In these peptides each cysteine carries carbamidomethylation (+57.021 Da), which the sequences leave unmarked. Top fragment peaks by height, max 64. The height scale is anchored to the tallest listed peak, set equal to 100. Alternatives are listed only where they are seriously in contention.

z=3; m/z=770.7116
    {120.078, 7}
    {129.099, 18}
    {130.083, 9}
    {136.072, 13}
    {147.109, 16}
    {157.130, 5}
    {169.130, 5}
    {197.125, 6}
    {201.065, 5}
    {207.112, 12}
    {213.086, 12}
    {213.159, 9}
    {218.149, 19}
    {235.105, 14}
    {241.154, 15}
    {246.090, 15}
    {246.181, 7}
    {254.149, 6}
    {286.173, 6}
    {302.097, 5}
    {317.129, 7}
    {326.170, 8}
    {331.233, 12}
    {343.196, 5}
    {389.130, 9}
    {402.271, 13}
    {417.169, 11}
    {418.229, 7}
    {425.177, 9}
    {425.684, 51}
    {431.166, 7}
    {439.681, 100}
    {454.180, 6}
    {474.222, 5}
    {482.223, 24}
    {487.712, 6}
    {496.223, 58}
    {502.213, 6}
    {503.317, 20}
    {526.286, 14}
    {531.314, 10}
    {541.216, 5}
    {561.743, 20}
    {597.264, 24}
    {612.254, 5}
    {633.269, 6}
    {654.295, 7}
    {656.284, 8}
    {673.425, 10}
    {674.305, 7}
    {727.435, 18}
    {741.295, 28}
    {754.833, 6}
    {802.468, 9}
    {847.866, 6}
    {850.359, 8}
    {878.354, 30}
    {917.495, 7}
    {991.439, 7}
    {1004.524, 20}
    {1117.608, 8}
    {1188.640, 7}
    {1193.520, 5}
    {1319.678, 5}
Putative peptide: MNAHSAEHLMAISDEGITALAK
Assignment confidence: high
Modifications: none; Calculated monoisotopic mass: 2309.1144 Da; Precursor neutral mass: 2309.113 Da
Fragment matches:
y2: 218.149
b2: 246.090
internal DEG: 302.097
b3: 317.129
y3: 331.233
internal GITA: 343.196
internal SDEG: 389.130
y4: 402.271
internal HSAE: 425.177
b8-17^2+: 431.166
b8^2+: 439.681
b9-17^2+: 487.712
b9^2+: 496.223
y5: 503.317
b5: 541.216
b10^2+: 561.743
b11^2+: 597.264
b6: 612.254
y7: 673.425
b7: 741.295
b14^2+: 754.833
y8: 802.468
b16^2+: 847.866
a8: 850.359
b8: 878.354
y9: 917.495
b9: 991.439
y10: 1004.524
y11: 1117.608
y12: 1188.640
b11: 1193.520
y13: 1319.678

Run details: Taxon: Treponema denticola ATCC 35405. SDS-PAGE for 6 min, in-gel trypsin digestion, Orbitrap (Q Exactive) LC-MS/MS, label-free quantification with MaxQuant. Sample details: strain: ATCC 35405. Protease: trypsin. Data were collected on Q Exactive.